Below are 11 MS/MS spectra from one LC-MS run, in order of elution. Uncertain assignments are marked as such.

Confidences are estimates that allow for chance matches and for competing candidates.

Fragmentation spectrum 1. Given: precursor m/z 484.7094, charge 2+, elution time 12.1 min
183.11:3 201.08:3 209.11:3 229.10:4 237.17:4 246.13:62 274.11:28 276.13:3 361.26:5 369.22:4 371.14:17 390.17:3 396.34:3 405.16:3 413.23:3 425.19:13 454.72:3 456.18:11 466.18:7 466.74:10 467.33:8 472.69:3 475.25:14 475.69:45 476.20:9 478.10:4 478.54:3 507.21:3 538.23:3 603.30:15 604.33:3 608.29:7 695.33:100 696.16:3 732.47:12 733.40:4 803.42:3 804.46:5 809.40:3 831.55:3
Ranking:
  C[+57.0215]ISTC[+57.0215]AEK (prob. 99%)
Theoretical neutral mass: 967.4103 Da | Share of listed intensity explained: 59% | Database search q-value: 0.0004 | Taxon: Prymnesium parvum
Assignments:
183.11 3 unassigned
201.08 3 unassigned
209.11 3 unassigned
229.10 4 unassigned
237.17 4 unassigned
246.13 62 a(2)
274.11 28 b(2)
276.13 3 y(2)
361.26 5 b(3)
369.22 4 unassigned
371.14 17 unassigned
390.17 3 unassigned
396.34 3 unassigned
405.16 3 unassigned
413.23 3 unassigned
425.19 13 unassigned
454.72 3 unassigned
456.18 11 unassigned
466.18 7 unassigned
466.74 10 unassigned
467.33 8 unassigned
472.69 3 unassigned
475.25 14 unassigned
475.69 45 precursor-H2O^2
476.20 9 unassigned
478.10 4 unassigned
478.54 3 unassigned
507.21 3 y(4)
538.23 3 unassigned
603.30 15 unassigned
604.33 3 unassigned
608.29 7 y(5)
695.33 100 y(6)
696.16 3 y(6) 13C
732.47 12 unassigned
733.40 4 unassigned
803.42 3 unassigned
804.46 5 b(7)-H2O
809.40 3 unassigned
831.55 3 unassigned

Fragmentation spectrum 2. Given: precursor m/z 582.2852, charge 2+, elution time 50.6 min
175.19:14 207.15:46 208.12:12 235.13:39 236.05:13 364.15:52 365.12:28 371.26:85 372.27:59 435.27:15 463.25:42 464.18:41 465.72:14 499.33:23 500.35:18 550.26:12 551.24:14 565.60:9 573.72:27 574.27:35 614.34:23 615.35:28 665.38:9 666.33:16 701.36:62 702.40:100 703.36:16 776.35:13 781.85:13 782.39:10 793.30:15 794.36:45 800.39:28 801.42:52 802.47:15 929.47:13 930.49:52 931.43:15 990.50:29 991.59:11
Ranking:
  SFEVSDQPVR (prob. 99%)
Theoretical neutral mass: 1162.5619 Da | Share of listed intensity explained: 47% | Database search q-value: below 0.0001 | Taxon: Prymnesium parvum
Assignments:
175.19 14 y(1)
207.15 46 a(2)
208.12 12 unassigned
235.13 39 b(2)
236.05 13 unassigned
364.15 52 b(3)
365.12 28 unassigned
371.26 85 y(3)
372.27 59 unassigned
435.27 15 a(4)
463.25 42 b(4)
464.18 41 unassigned
465.72 14 y(8)^2
499.33 23 y(4)
500.35 18 unassigned
550.26 12 b(5)
551.24 14 unassigned
565.60 9 unassigned
573.72 27 unassigned
574.27 35 precursor-NH3^2
614.34 23 y(5)
615.35 28 unassigned
665.38 9 b(6)
666.33 16 unassigned
701.36 62 y(6)
702.40 100 unassigned
703.36 16 unassigned
776.35 13 b(7)-NH3
781.85 13 unassigned
782.39 10 y(7)-H2O
793.30 15 b(7)
794.36 45 unassigned
800.39 28 y(7)
801.42 52 unassigned
802.47 15 unassigned
929.47 13 y(8)
930.49 52 unassigned
931.43 15 unassigned
990.50 29 unassigned
991.59 11 unassigned

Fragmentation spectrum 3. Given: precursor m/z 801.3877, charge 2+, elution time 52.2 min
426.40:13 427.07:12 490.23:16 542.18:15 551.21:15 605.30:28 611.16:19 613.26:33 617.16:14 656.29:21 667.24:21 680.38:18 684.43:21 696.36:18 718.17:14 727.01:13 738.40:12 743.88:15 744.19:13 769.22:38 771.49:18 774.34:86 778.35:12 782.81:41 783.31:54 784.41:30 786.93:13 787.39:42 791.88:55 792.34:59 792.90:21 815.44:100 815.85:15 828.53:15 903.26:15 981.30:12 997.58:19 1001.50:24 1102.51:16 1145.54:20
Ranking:
  AVISETGEPLDNNSR (prob. 90%)
Theoretical neutral mass: 1600.7693 Da | Share of listed intensity explained: 29% | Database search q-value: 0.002 | Taxon: Prymnesium parvum
Assignments:
426.40 13 unassigned
427.07 12 unassigned
490.23 16 y(4)
542.18 15 unassigned
551.21 15 unassigned
605.30 28 y(5)
611.16 19 unassigned
613.26 33 unassigned
617.16 14 unassigned
656.29 21 unassigned
667.24 21 unassigned
680.38 18 unassigned
684.43 21 unassigned
696.36 18 unassigned
718.17 14 unassigned
727.01 13 unassigned
738.40 12 unassigned
743.88 15 unassigned
744.19 13 unassigned
769.22 38 unassigned
771.49 18 unassigned
774.34 86 unassigned
778.35 12 unassigned
782.81 41 unassigned
783.31 54 unassigned
784.41 30 unassigned
786.93 13 unassigned
787.39 42 b(8)
791.88 55 unassigned
792.34 59 precursor-H2O^2
792.90 21 unassigned
815.44 100 y(7)
815.85 15 unassigned
828.53 15 unassigned
903.26 15 unassigned
981.30 12 unassigned
997.58 19 b(10)
1001.50 24 y(9)
1102.51 16 y(10)
1145.54 20 unassigned

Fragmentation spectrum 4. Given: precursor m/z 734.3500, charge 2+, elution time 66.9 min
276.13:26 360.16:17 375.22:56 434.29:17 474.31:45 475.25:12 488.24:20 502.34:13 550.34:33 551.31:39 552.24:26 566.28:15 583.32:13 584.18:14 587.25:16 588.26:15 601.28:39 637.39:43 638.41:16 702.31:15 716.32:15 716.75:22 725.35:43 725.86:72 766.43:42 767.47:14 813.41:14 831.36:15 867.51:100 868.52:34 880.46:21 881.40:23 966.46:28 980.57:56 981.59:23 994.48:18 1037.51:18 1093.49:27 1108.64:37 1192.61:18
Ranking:
  VAM[+15.9949]LAC[+57.0215]AGMITADK (prob. 60%)
Assignments:
276.13 26 unassigned
360.16 17 unassigned
375.22 56 unassigned
434.29 17 y(4)
474.31 45 a(5)
475.25 12 unassigned
488.24 20 unassigned
502.34 13 b(5)
550.34 33 unassigned
551.31 39 unassigned
552.24 26 unassigned
566.28 15 unassigned
583.32 13 unassigned
584.18 14 unassigned
587.25 16 unassigned
588.26 15 unassigned
601.28 39 unassigned
637.39 43 unassigned
638.41 16 unassigned
702.31 15 unassigned
716.32 15 unassigned
716.75 22 unassigned
725.35 43 precursor-H2O^2
725.86 72 unassigned
766.43 42 unassigned
767.47 14 unassigned
813.41 14 unassigned
831.36 15 unassigned
867.51 100 unassigned
868.52 34 unassigned
880.46 21 unassigned
881.40 23 unassigned
966.46 28 y(9)
980.57 56 unassigned
981.59 23 unassigned
994.48 18 unassigned
1037.51 18 y(10)
1093.49 27 unassigned
1108.64 37 unassigned
1192.61 18 unassigned

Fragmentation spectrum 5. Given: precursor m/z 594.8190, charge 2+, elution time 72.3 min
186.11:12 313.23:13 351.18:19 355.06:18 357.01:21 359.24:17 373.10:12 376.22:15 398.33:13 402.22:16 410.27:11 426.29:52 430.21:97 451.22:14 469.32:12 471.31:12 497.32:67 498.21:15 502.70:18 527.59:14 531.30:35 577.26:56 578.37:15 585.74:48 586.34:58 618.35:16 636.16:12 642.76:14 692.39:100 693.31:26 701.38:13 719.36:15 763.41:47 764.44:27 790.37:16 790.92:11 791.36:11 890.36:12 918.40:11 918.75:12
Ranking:
  LAAGLAPADFSR (prob. 90%)
Theoretical neutral mass: 1187.6299 Da | Share of listed intensity explained: 42% | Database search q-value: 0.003 | Taxon: Prymnesium parvum
Assignments:
186.11 12 unassigned
313.23 13 b(4)
351.18 19 unassigned
355.06 18 unassigned
357.01 21 unassigned
359.24 17 unassigned
373.10 12 unassigned
376.22 15 unassigned
398.33 13 a(5)
402.22 16 unassigned
410.27 11 unassigned
426.29 52 b(5)
430.21 97 unassigned
451.22 14 unassigned
469.32 12 unassigned
471.31 12 unassigned
497.32 67 b(6)
498.21 15 b(6) 13C
502.70 18 y(10)^2
527.59 14 unassigned
531.30 35 unassigned
577.26 56 unassigned
578.37 15 unassigned
585.74 48 precursor-H2O^2
586.34 58 unassigned
618.35 16 unassigned
636.16 12 unassigned
642.76 14 unassigned
692.39 100 y(6)
693.31 26 y(6) 13C
701.38 13 unassigned
719.36 15 unassigned
763.41 47 y(7)
764.44 27 y(7) 13C
790.37 16 unassigned
790.92 11 unassigned
791.36 11 unassigned
890.36 12 unassigned
918.40 11 unassigned
918.75 12 unassigned

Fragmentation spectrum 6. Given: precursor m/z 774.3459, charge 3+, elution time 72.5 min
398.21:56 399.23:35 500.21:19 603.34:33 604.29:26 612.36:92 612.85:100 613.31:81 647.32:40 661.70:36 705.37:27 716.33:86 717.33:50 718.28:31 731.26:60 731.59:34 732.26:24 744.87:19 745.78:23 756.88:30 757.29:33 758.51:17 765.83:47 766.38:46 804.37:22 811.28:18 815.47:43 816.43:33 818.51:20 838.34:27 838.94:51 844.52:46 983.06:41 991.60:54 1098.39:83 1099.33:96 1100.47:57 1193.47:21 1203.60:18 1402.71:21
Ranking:
  GSDVC[+57.0215]QYC[+57.0215]QPPTIVGC[+57.0215]TPPGK (prob. 90%)
Theoretical neutral mass: 2320.0286 Da | Share of listed intensity explained: 27% | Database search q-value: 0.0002 | Taxon: Prymnesium parvum
Assignments:
398.21 56 y(4)
399.23 35 unassigned
500.21 19 unassigned
603.34 33 unassigned
604.29 26 unassigned
612.36 92 y(12)^2
612.85 100 unassigned
613.31 81 unassigned
647.32 40 unassigned
661.70 36 unassigned
705.37 27 unassigned
716.33 86 y(7)
717.33 50 y(7) 13C
718.28 31 unassigned
731.26 60 unassigned
731.59 34 unassigned
732.26 24 unassigned
744.87 19 b(13)-H2O^2
745.78 23 unassigned
756.88 30 unassigned
757.29 33 unassigned
758.51 17 unassigned
765.83 47 unassigned
766.38 46 unassigned
804.37 22 unassigned
811.28 18 unassigned
815.47 43 y(8)
816.43 33 unassigned
818.51 20 unassigned
838.34 27 y(15)^2
838.94 51 unassigned
844.52 46 unassigned
983.06 41 unassigned
991.60 54 unassigned
1098.39 83 b(9)
1099.33 96 unassigned
1100.47 57 unassigned
1193.47 21 unassigned
1203.60 18 unassigned
1402.71 21 unassigned

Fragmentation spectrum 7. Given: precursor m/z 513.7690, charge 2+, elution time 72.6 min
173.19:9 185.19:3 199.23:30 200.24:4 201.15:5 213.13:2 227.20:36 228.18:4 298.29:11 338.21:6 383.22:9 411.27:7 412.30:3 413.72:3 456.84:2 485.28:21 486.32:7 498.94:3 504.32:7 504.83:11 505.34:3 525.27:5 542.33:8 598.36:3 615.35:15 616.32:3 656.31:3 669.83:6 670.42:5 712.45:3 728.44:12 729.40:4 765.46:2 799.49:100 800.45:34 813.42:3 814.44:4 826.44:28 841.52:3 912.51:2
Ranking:
  SINNIFYR (prob. 99%)
Theoretical neutral mass: 1025.5294 Da | Share of listed intensity explained: 30% | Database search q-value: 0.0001 | Taxon: Prymnesium parvum
Assignments:
173.19 9 a(2)
185.19 3 unassigned
199.23 30 unassigned
200.24 4 unassigned
201.15 5 b(2)
213.13 2 unassigned
227.20 36 unassigned
228.18 4 unassigned
298.29 11 b(3)-NH3
338.21 6 y(2)
383.22 9 unassigned
411.27 7 b(4)-H2O
412.30 3 unassigned
413.72 3 y(6)^2
456.84 2 unassigned
485.28 21 y(3)
486.32 7 y(3) 13C
498.94 3 unassigned
504.32 7 unassigned
504.83 11 precursor-H2O^2
505.34 3 unassigned
525.27 5 b(5)-NH3
542.33 8 b(5)
598.36 3 y(4)
615.35 15 unassigned
616.32 3 unassigned
656.31 3 unassigned
669.83 6 unassigned
670.42 5 unassigned
712.45 3 y(5)
728.44 12 unassigned
729.40 4 unassigned
765.46 2 unassigned
799.49 100 unassigned
800.45 34 unassigned
813.42 3 unassigned
814.44 4 unassigned
826.44 28 y(6)
841.52 3 unassigned
912.51 2 unassigned

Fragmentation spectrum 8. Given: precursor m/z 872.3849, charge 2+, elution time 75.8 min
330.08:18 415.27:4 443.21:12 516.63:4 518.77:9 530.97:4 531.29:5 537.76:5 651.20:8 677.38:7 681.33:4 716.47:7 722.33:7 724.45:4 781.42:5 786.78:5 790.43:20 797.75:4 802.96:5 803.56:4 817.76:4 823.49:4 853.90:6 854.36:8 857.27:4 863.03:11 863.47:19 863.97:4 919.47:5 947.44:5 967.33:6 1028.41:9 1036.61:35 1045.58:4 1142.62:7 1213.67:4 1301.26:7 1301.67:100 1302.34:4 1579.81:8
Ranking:
  AEEIPMDELNAGPDDK (prob. 90%)
Theoretical neutral mass: 1742.7669 Da | Share of listed intensity explained: 48% | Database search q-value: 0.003 | Taxon: Prymnesium parvum
Assignments:
330.08 18 b(3)
415.27 4 unassigned
443.21 12 b(4)
516.63 4 unassigned
518.77 9 unassigned
530.97 4 unassigned
531.29 5 y(5)
537.76 5 unassigned
651.20 8 unassigned
677.38 7 unassigned
681.33 4 unassigned
716.47 7 y(7)
722.33 7 unassigned
724.45 4 unassigned
781.42 5 unassigned
786.78 5 unassigned
790.43 20 unassigned
797.75 4 unassigned
802.96 5 unassigned
803.56 4 unassigned
817.76 4 unassigned
823.49 4 unassigned
853.90 6 unassigned
854.36 8 unassigned
857.27 4 unassigned
863.03 11 unassigned
863.47 19 precursor-H2O^2
863.97 4 unassigned
919.47 5 unassigned
947.44 5 unassigned
967.33 6 unassigned
1028.41 9 b(9)
1036.61 35 unassigned
1045.58 4 unassigned
1142.62 7 b(10)
1213.67 4 b(11)
1301.26 7 unassigned
1301.67 100 y(12)
1302.34 4 unassigned
1579.81 8 b(15)-H2O

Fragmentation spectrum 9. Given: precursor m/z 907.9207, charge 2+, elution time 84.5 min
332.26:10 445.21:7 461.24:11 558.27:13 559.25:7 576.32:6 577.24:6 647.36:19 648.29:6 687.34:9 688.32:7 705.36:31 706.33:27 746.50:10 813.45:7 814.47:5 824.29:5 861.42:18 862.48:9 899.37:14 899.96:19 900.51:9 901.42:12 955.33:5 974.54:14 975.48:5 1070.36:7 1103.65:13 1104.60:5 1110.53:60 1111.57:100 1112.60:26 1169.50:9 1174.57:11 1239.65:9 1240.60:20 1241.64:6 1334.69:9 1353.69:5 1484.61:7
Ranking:
  EAFDLEPISSSGYSGGAK (prob. 90%)
Theoretical neutral mass: 1813.8370 Da | Share of listed intensity explained: 30% | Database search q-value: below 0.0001 | Taxon: Prymnesium parvum
Assignments:
332.26 10 y(4)
445.21 7 b(4)-H2O
461.24 11 unassigned
558.27 13 b(5)-H2O
559.25 7 unassigned
576.32 6 b(5)
577.24 6 unassigned
647.36 19 unassigned
648.29 6 unassigned
687.34 9 b(6)-H2O
688.32 7 unassigned
705.36 31 b(6)
706.33 27 unassigned
746.50 10 unassigned
813.45 7 y(9)
814.47 5 unassigned
824.29 5 unassigned
861.42 18 unassigned
862.48 9 unassigned
899.37 14 unassigned
899.96 19 unassigned
900.51 9 unassigned
901.42 12 unassigned
955.33 5 unassigned
974.54 14 a(9)
975.48 5 unassigned
1070.36 7 unassigned
1103.65 13 unassigned
1104.60 5 unassigned
1110.53 60 y(12)
1111.57 100 unassigned
1112.60 26 unassigned
1169.50 9 unassigned
1174.57 11 unassigned
1239.65 9 y(13)
1240.60 20 unassigned
1241.64 6 unassigned
1334.69 9 y(14)-H2O
1353.69 5 unassigned
1484.61 7 unassigned

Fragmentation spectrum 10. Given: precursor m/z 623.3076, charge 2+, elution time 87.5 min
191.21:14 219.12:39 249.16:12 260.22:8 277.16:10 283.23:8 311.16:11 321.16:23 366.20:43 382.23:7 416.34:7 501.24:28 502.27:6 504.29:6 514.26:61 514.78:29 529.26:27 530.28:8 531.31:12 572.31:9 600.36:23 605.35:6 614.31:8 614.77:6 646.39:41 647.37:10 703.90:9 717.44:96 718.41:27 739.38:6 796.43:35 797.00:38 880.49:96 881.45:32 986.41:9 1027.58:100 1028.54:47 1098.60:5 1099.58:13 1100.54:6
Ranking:
  FAFYADDGVIK (prob. 99%)
Theoretical neutral mass: 1244.6077 Da | Share of listed intensity explained: 79% | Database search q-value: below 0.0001 | Taxon: Prymnesium parvum
Assignments:
191.21 14 a(2)
219.12 39 b(2)
249.16 12 unassigned
260.22 8 y(2)
277.16 10 unassigned
283.23 8 unassigned
311.16 11 unassigned
321.16 23 unassigned
366.20 43 b(3)
382.23 7 unassigned
416.34 7 y(4)
501.24 28 a(4)
502.27 6 unassigned
504.29 6 unassigned
514.26 61 y(9)^2
514.78 29 unassigned
529.26 27 b(4)
530.28 8 b(4) 13C
531.31 12 y(5)
572.31 9 a(5)
600.36 23 b(5)
605.35 6 unassigned
614.31 8 precursor-H2O^2
614.77 6 unassigned
646.39 41 y(6)
647.37 10 y(6) 13C
703.90 9 unassigned
717.44 96 y(7)
718.41 27 y(7) 13C
739.38 6 unassigned
796.43 35 unassigned
797.00 38 unassigned
880.49 96 y(8)
881.45 32 y(8) 13C
986.41 9 b(9)
1027.58 100 y(9)
1028.54 47 y(9) 13C
1098.60 5 y(10)
1099.58 13 b(10)
1100.54 6 b(10) 13C

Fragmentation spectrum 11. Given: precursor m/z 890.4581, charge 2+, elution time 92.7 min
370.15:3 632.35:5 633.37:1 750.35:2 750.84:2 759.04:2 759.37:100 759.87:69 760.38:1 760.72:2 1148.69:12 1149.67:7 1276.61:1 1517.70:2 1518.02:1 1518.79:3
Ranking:
  YVPGSQPSIEESLFVK (prob. 60%)
Assignments:
370.15 3 unassigned
632.35 5 b(6)
633.37 1 b(6) 13C
750.35 2 y(14)-H2O^2
750.84 2 unassigned
759.04 2 unassigned
759.37 100 y(14)^2
759.87 69 unassigned
760.38 1 unassigned
760.72 2 unassigned
1148.69 12 y(10)
1149.67 7 y(10) 13C
1276.61 1 unassigned
1517.70 2 unassigned
1518.02 1 unassigned
1518.79 3 unassigned

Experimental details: This sample is of Prymnesium parvum origin. Sample conditions: strain: 12B1; material: lyophilized cell pellet; extract: tryptic peptides (urea/SDS lysate). Digested with trypsin. Acquisition details: instrument Orbitrap Fusion, fragmentation CID. MS2 resolution: low (0.5 m/z tolerance).